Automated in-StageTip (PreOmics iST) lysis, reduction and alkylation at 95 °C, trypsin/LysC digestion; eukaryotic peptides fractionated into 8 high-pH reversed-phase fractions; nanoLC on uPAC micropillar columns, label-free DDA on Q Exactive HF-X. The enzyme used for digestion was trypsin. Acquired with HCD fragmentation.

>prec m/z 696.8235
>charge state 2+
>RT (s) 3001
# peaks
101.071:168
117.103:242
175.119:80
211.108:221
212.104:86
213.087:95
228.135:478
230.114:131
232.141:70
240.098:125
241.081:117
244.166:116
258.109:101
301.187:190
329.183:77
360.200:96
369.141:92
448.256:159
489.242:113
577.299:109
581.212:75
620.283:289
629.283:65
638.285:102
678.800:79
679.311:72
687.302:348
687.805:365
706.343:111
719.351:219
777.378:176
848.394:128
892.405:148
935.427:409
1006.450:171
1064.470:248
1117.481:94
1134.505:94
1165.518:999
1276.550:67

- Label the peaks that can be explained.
  175.119 y1, 232.141 y2, 360.200 y3, 489.242 y4, 620.283 y5, 719.351 y6, 848.394 y7, 935.427 y8, 1064.470 y9, 1165.518 y10, 228.135 b2, 329.183 b3, 1276.550 y11-NH3, 638.285 y11-H2O²⁺, 211.108 b2-NH3, 301.187 a3, 212.104 internal QT-H2O, 230.114 internal QT, 240.098 internal EQ-H2O, 258.109 internal EQ, 101.071 Q immonium

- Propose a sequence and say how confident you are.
  VQTESEVMEQGR
ID confidence: 99%
Other possibilities: none in contention

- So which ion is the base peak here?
  Peak m/z 1165.518 -> y10: the last 10 residues (TESEVMEQGR), charge 1+.

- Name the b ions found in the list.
  b2 and b3.

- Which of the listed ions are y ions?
  y1, y2, y3, y4, y5, y6, y7, y8, y9 and y10.